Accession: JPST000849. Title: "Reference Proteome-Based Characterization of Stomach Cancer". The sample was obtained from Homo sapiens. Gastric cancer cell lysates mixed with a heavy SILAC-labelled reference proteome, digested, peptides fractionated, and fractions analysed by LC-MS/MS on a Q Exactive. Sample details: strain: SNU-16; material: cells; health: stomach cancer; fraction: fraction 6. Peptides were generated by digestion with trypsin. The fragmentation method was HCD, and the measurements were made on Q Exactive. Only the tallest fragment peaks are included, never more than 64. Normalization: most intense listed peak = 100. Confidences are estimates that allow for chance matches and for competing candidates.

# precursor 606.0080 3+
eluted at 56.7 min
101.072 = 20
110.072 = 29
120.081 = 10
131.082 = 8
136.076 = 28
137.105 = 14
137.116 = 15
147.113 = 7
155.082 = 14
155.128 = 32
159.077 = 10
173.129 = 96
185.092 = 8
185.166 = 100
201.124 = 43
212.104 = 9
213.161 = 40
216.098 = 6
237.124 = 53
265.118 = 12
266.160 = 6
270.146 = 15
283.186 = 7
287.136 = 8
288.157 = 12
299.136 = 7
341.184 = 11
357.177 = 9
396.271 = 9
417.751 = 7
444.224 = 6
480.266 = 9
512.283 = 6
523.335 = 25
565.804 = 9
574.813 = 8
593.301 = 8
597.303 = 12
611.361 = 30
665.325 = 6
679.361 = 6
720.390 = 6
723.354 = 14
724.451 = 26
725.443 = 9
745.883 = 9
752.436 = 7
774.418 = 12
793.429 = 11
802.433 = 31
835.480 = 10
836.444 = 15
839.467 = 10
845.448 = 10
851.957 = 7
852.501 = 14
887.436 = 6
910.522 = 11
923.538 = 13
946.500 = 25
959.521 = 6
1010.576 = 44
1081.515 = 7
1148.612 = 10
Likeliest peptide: LVLDQVHTASGTAPGTLK(+8.01)
How sure: confident
Not ruled out: nothing close
Calculated mass: 1814.9982 Da | Matched intensity: 39% | Backbone bonds with an ion: 9 of 17 | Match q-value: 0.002 | Organism: Homo sapiens | Observed mass: 1815.002 Da
Identified fragments:
ion	m/z
imm Q	101.07
imm H	110.07
y1-H2O	137.12
y1	155.13
a2	185.17
b2	213.16
int ASG	216.10
int TAP	270.15
int LDQ	357.18
b9-H2O++	480.27
y5	523.34
y12-H2O++	565.80
y12++	574.81
y14-H2O++	679.36
y15++	745.88
y8	752.44
y16-H2O++	793.43
y16++	802.43
y9	839.47
y17++	851.96
y10	910.52
b9-H2O	959.52
y12	1148.61